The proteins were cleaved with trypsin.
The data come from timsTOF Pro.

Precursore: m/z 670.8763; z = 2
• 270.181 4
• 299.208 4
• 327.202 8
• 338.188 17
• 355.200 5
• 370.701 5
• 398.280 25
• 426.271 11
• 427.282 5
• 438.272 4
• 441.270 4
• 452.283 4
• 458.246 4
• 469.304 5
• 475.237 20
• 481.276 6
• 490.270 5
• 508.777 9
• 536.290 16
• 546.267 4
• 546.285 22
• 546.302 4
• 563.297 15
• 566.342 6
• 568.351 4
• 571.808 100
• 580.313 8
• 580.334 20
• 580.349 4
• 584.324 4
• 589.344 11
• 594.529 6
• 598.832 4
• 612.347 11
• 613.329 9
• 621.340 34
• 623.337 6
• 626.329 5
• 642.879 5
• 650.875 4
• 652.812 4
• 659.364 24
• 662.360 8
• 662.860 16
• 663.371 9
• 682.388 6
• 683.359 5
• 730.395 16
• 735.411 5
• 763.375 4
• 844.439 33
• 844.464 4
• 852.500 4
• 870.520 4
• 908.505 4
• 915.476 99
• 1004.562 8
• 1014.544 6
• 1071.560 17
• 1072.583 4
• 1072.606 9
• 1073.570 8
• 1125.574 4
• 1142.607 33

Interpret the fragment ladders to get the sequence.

The neutral mass is 1339.738 Da for the 2+ precursor at m/z 670.8763.

With water plus a proton (19.018) as the starting point, the y ladder from the C-terminus reads:
y2 338.188: +319.170 = a gap (could be R + Y, in either order)
y3 475.237: +137.049 = H
y4 546.285: +71.048 = A
y5 659.364: +113.079 = L/I
y6 730.395: +71.031 = A
y7 844.439: +114.044 = N
y8 915.476: +71.037 = A
y9 1014.544: +99.068 = V
y10 1071.560: +57.016 = G
y11 1142.607: +71.047 = A
Last y ion to MH+: 198.14 = a mass that would fit V + V

b ladder, read from the N-terminal end, beginning with a proton (1.007):
b ion 270.181: +269.174 = a gap (could be L/I + R, in either order)
b ion 327.202: +57.021 = G
b ion 426.271: +99.069 = V
b ion 682.388: +256.117 = a mass that would fit Q + Q

These singly charged ions give only part of the sequence: {198.14}AGVANALAH{319.170}. I and L are not distinguished.

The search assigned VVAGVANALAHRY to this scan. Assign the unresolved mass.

VV weighs 198.137, for the gap of 198.14.
RY weighs 319.164, for the gap of 319.170.
Peptide mass: 1339.736 Da (calculated).

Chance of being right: 99%
Labelled peaks: 270.181 (b3); 299.208 (a4); 327.202 (b4); 338.188 (y2); 398.280 (a5); 426.271 (b5); 458.246 (y8++); 475.237 (y3); 536.290 (y10++); 546.285 (y4); 563.297 (y11-NH3++); 571.808 (y11++); 580.334 (b12++); 621.340 (y12++); 659.364 (y5); 662.360 (precursor-NH3++); 682.388 (b8); 730.395 (y6); 844.439 (y7); 915.476 (y8); 1014.544 (y9); 1071.560 (y10); 1125.574 (y11-NH3); 1142.607 (y11)